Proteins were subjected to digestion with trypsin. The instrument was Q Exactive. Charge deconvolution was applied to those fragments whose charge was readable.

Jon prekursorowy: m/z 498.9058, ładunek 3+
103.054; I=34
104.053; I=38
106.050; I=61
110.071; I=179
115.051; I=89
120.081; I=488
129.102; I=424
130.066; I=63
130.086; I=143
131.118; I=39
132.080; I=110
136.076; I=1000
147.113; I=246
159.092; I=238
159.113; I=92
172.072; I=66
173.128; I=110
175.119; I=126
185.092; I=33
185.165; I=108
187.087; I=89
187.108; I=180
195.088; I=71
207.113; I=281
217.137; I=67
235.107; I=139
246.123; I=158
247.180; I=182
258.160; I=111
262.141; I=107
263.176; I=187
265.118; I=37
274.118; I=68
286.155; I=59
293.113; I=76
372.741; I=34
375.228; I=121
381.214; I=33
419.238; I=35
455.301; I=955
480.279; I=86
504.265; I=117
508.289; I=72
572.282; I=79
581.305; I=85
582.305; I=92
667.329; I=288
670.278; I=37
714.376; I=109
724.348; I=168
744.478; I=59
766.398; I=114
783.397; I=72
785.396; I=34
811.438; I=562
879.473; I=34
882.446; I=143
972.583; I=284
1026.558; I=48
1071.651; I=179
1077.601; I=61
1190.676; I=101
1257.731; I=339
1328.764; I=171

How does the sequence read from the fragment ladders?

Precursor at m/z 498.9058 and 3+, hence neutral mass 1493.696 Da.

y series, C-terminal residue first, counted from water plus a proton (19.018):
y1 147.113: +128.095 = K
y2 262.141: +115.028 = D
y3 375.228: +113.087 = L/I
y4 504.265: +129.037 = E
y5 667.329: +163.064 = Y
y6 766.398: +99.069 = V
y7 879.473: +113.075 = L/I
y8 1026.558: +147.085 = F
MH+ exceeds the last y ion by 468.14, corresponding to an open gap

The steps fix [468.14 Da]FLVYELDK, where a mass stands for residues that they leave open. Mass does not tell L from I, so L stands for either.

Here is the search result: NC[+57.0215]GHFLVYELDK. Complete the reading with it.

The gap of 468.14 is NC[+57.0215]GH, calculated 468.154.
Total: 1493.697 Da calculated, 1493.696 Da from the precursor.

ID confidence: firm, 98%
Fragment matches: y1 147.113, y2 262.141, y3 375.228, y4 504.265, y5 667.329, y6 766.398, y7 879.473, y8 1026.558, y9^2 582.305, y1-18 129.102, y1-17 130.086, immonium H 110.071, immonium F 120.081, immonium Y 136.076